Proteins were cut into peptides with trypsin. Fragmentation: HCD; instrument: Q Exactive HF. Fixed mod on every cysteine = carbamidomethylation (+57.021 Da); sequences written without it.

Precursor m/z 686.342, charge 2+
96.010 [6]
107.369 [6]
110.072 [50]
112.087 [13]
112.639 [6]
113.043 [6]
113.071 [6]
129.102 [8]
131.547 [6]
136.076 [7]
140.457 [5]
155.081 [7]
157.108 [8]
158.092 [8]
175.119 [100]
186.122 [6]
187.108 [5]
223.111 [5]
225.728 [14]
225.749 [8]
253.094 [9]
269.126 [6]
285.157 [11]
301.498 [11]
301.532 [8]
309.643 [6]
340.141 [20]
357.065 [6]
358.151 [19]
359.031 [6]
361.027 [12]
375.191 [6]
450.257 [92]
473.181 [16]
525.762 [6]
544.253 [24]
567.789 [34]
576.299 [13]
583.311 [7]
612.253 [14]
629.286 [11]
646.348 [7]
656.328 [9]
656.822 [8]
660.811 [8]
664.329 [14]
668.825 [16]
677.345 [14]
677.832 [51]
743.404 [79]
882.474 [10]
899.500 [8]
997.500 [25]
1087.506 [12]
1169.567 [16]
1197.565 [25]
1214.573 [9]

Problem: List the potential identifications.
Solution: GYHDRPGLTAER
Match confidence: confident
Other contenders: none

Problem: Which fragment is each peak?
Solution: y1 (175.119) | y8++ (450.257) | y7 (743.404) | precursor-NH3++ (677.832) | imm H (110.072) | y10-NH3++ (567.789) | b11 (1197.565) | b9 (997.500) | b3-H2O (340.141) | b3 (358.151) | b4 (473.181) | a11 (1169.567) | b5-NH3 (612.253) | precursor-H2O++ (677.345) | y10++ (576.299) | imm R-NH3 (112.087) | b5 (629.286) | y8-NH3 (882.474) | internal HD (253.094) | y1-NH3 (158.092) | y8 (899.500) | y1-H2O (157.108) | imm Y (136.076) | y6 (646.348) | internal PG (155.081) | y3 (375.191) | b10-H2O++ (525.762)

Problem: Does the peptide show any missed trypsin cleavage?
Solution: The peptide contains none.

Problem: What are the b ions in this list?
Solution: b3, b4, b5, b9 and b11.

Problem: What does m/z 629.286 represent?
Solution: The peak at m/z 629.286 is b5: the first 5 residues (GYHDR), charge 1+.